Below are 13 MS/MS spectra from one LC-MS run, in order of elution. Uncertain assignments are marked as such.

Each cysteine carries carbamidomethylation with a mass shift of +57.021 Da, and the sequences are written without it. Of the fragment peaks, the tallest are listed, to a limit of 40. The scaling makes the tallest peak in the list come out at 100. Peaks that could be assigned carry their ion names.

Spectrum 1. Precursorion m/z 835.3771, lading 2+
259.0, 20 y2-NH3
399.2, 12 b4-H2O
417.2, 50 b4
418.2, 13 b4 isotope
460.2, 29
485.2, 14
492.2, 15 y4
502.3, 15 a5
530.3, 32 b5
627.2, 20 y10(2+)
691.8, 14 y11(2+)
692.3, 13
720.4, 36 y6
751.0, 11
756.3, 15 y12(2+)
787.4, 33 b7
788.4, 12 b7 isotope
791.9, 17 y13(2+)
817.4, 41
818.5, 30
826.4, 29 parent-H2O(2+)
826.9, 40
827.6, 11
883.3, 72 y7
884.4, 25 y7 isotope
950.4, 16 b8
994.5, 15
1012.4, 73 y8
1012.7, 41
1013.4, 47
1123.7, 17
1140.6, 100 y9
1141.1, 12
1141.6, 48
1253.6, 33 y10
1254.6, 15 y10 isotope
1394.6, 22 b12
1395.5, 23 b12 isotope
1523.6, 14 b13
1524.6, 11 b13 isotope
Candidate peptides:
1. SAEEIKEYNNSEEK (99%)
Elemental formula: C69H108N18O30 | Precursor error: -4.9 ppm | Explained intensity: 67% | Bond coverage: 11 of 13 | Protein match: CCT-theta (AB1Y20_011007, A0AB34IKJ1) | Residues: 267-280 | Taxon: Prymnesium parvum

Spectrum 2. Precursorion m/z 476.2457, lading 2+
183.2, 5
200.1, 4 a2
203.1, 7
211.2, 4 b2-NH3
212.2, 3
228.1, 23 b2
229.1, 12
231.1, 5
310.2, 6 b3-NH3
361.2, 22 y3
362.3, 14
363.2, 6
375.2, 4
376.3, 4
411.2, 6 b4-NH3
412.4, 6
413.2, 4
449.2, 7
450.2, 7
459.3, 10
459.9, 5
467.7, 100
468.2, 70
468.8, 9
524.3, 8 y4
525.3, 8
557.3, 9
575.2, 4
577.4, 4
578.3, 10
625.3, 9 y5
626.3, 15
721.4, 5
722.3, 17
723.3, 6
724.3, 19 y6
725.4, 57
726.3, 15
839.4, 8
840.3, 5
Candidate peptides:
1. QVVTYGER (85%)
2. INFQSNTK (10%)
Elemental formula: C41H66N12O14 | Precursor error: -5.6 ppm | Explained intensity: 19% | Bond coverage: 4 of 7

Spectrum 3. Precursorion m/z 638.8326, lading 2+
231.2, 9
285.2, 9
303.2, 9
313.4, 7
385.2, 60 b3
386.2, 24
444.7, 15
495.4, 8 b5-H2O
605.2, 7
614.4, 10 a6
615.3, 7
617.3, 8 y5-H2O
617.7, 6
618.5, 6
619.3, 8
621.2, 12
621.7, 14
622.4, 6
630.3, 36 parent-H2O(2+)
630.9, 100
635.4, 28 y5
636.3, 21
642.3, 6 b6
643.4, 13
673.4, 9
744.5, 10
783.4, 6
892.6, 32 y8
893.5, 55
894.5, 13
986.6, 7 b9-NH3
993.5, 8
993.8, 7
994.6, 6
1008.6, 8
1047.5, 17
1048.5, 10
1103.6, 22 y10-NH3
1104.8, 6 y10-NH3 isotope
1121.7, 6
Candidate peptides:
1. RLDAGEPYTVR (60%)

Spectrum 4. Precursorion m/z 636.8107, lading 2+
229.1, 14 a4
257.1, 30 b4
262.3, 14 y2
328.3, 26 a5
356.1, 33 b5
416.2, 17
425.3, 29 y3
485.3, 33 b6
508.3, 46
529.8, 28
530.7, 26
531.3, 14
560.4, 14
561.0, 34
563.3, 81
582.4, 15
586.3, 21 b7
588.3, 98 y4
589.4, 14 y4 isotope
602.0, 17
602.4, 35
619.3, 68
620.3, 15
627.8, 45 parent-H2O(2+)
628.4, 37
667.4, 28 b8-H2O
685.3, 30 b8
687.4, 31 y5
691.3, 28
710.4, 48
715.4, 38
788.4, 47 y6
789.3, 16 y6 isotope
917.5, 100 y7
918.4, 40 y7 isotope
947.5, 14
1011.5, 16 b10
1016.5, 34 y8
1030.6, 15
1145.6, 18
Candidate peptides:
1. AGGAVETVYYSR (99%)
Elemental formula: C56H85N15O19 | Precursor error: -6.1 ppm | Explained intensity: 53% | Bond coverage: 7 of 11 | Protein match: Large ribosomal subunit protein uL15/eL18 domain-containing protein (AB1Y20_002992, A0AB34JAN4) | Residues: 214-225 | Taxon: Prymnesium parvum

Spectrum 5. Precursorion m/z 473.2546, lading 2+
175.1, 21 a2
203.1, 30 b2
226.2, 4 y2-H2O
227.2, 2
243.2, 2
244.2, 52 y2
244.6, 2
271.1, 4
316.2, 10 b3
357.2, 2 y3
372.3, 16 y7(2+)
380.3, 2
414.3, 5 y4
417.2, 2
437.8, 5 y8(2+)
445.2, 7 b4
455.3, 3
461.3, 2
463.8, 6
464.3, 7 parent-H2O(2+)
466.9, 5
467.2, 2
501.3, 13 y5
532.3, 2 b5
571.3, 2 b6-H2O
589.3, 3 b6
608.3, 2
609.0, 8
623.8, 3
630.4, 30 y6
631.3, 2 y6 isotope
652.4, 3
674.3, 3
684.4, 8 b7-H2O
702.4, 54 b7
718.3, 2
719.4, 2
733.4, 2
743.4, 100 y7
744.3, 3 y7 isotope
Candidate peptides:
1. AMLESGIPK (99%)
Elemental formula: C41H72N10O13S | Precursor error: -5.8 ppm | Explained intensity: 87% | Bond coverage: 7 of 8 | Protein match: Nucleoside-diphosphate kinase (AB1Y20_009877, A0AB34K7T1) | Residues: 154-162 | Taxon: Prymnesium parvum

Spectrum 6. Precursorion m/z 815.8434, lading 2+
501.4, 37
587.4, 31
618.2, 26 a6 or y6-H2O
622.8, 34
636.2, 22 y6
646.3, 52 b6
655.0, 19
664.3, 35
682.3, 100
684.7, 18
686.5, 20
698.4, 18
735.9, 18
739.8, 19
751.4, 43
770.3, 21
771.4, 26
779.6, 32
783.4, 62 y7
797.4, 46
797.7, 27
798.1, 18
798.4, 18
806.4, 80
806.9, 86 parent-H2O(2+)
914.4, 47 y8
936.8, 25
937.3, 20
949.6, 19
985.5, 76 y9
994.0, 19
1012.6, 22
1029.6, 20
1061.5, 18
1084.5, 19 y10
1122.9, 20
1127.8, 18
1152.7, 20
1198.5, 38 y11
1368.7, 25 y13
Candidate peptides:
1. DM(ox)GLNVAMM(ox)ADSTSR (95%)
Elemental formula: C62H107N19O26S3 | Precursor error: -4.6 ppm | Explained intensity: 35% | Bond coverage: 7 of 14 | Protein match: H(+)-transporting two-sector ATPase (AB1Y20_014614, A0AB34IDL3) | Residues: 325-339 | Taxon: Prymnesium parvum

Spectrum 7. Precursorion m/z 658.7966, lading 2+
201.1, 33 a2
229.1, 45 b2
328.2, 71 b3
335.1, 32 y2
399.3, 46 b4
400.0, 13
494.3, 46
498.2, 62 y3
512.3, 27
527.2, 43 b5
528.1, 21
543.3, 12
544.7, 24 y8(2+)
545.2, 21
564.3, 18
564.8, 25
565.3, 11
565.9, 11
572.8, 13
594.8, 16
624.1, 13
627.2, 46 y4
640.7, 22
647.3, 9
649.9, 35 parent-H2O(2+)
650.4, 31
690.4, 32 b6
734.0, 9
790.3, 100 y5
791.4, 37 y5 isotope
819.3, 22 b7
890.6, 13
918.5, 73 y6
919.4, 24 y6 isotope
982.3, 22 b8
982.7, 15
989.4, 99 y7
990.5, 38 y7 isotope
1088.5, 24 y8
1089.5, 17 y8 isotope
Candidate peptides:
1. DIVAQYEYCR (99%)
Elemental formula: C57H85N15O19S | Precursor error: -6.1 ppm | Explained intensity: 73% | Bond coverage: 7 of 9 | Protein match: J domain-containing protein (AB1Y20_016849, A0AB34IDJ8) | Residues: 37-46 | Taxon: Prymnesium parvum

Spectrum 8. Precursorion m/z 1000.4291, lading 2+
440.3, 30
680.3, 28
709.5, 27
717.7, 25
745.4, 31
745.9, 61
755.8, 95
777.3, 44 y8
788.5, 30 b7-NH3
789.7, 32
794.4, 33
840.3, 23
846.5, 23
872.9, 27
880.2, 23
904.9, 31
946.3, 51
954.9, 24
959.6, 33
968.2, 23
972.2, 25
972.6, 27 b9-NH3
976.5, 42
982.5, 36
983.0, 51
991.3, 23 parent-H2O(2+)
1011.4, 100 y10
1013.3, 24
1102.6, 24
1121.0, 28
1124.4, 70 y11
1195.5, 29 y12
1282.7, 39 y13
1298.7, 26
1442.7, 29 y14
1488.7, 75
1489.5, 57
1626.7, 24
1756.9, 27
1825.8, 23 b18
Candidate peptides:
1. SNVAWCSALSM(ox)SDGASNAR (90%)
Elemental formula: C79H126N26O31S2 | Precursor error: -4.4 ppm | Explained intensity: 28% | Bond coverage: 7 of 18 | Protein match: Phospholipase B-like (AB1Y20_002655, A0AB34J9S3) | Residues: 87-105 | Taxon: Prymnesium parvum

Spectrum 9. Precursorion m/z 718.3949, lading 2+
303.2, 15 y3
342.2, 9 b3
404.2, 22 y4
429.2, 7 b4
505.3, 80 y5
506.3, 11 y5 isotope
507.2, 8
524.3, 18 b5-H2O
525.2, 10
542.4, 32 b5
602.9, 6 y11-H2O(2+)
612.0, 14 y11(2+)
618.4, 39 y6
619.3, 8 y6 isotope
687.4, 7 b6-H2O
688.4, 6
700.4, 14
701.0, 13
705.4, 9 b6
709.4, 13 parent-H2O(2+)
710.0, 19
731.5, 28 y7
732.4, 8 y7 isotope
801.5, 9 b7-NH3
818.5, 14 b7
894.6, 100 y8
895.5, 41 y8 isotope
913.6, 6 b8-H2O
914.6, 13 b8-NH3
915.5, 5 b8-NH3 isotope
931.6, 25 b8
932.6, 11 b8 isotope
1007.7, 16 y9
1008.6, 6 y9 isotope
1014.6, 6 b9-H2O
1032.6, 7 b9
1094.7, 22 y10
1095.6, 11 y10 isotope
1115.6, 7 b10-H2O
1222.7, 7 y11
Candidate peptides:
1. VNQSIYLITTGAR (99%)
Elemental formula: C63H106N18O20 | Precursor error: -5.5 ppm | Explained intensity: 90% | Bond coverage: 9 of 12 | Protein match: Small ribosomal subunit protein uS7 domain-containing protein (AB1Y20_010443, A0AB34IPS4) | Residues: 138-150 | Taxon: Prymnesium parvum

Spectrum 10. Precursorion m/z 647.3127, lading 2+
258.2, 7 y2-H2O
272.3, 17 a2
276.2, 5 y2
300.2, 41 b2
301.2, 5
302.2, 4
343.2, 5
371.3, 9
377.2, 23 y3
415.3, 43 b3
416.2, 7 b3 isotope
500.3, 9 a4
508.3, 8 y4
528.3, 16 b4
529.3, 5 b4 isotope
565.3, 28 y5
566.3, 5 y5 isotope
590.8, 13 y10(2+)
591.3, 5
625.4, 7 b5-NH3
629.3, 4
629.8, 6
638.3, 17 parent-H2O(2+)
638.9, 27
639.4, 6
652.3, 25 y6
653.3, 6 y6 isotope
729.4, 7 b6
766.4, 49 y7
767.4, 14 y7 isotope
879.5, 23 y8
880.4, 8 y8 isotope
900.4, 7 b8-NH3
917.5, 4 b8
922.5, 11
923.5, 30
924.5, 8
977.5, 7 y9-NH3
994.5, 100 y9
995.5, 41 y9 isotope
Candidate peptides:
1. LWDLNSGMTTR (99%)
Elemental formula: C55H88N16O18S | Precursor error: -5.8 ppm | Explained intensity: 82% | Bond coverage: 9 of 10 | Protein match: Guanine nucleotide-binding protein subunit beta-like protein (AB1Y20_019284, A0AB34JS27) | Residues: 88-98 | Taxon: Prymnesium parvum

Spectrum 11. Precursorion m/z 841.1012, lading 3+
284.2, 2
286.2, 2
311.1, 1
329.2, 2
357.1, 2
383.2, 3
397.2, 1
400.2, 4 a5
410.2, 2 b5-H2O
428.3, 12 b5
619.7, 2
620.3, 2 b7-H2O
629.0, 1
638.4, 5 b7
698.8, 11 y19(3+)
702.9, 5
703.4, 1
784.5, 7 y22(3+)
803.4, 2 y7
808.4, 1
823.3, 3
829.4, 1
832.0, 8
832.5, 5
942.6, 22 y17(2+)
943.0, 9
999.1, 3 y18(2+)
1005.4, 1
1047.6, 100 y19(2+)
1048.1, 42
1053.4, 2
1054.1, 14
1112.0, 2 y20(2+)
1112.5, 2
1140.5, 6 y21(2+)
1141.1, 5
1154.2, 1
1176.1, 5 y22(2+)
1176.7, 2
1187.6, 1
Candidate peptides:
1. VAAGEPLPLTQDQLTLAGHSFEAR (90%)
Elemental formula: C111H177N31O36 | Precursor error: -6.1 ppm | Explained intensity: 60% | Bond coverage: 7 of 23 | Protein match: Uncharacterized protein (AB1Y20_003520, A0AB34J781) | Residues: 321-344 | Taxon: Prymnesium parvum

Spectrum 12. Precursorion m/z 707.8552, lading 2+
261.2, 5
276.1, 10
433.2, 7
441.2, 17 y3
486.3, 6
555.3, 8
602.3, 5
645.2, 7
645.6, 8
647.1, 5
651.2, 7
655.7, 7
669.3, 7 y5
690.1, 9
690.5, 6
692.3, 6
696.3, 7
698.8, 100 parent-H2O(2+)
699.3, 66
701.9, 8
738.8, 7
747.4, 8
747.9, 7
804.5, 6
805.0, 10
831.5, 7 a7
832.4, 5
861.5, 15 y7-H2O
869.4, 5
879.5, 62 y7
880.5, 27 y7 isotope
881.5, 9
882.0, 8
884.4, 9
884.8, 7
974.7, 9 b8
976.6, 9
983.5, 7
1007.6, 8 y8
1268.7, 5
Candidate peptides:
1. EMFKPLLDYMK (99%)
Elemental formula: C66H103N13O17S2 | Precursor error: -5.5 ppm | Explained intensity: 47% | Bond coverage: 4 of 10 | Protein match: Histidine kinase/HSP90-like ATPase domain-containing protein (AB1Y20_016656, A0AB34ICA3) | Residues: 621-631 | Taxon: Prymnesium parvum

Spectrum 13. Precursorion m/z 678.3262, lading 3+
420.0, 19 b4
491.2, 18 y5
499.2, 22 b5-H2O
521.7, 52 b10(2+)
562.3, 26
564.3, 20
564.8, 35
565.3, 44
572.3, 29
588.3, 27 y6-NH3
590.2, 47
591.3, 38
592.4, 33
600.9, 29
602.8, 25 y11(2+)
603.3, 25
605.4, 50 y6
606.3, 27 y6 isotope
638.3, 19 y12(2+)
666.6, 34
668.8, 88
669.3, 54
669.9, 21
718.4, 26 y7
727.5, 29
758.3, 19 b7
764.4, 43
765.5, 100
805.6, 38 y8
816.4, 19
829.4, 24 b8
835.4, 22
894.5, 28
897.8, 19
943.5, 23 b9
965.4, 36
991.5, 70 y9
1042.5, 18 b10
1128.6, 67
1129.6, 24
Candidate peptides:
1. GCSDPQLANVWSLNGSLSK (99%)
Elemental formula: C86H137N25O30S | Precursor error: -5.7 ppm | Explained intensity: 34% | Bond coverage: 9 of 18 | Protein match: Uncharacterized protein (AB1Y20_000745, A0AB34K9J8) | Residues: 102-120 | Taxon: Prymnesium parvum

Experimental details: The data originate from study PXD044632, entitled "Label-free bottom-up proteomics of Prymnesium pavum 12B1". The analysed material came from Prymnesium parvum. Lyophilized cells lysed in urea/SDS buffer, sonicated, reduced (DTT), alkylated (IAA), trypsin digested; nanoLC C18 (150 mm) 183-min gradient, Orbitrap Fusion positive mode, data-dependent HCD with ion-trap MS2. Experimental condition: strain: 12B1; material: lyophilized cell pellet; extract: tryptic peptides (urea/SDS lysate). The protease used was trypsin. Note that the data were acquired on Orbitrap Fusion with CID fragmentation. Fragments were measured at unit resolution, so match them within 0.5 m/z.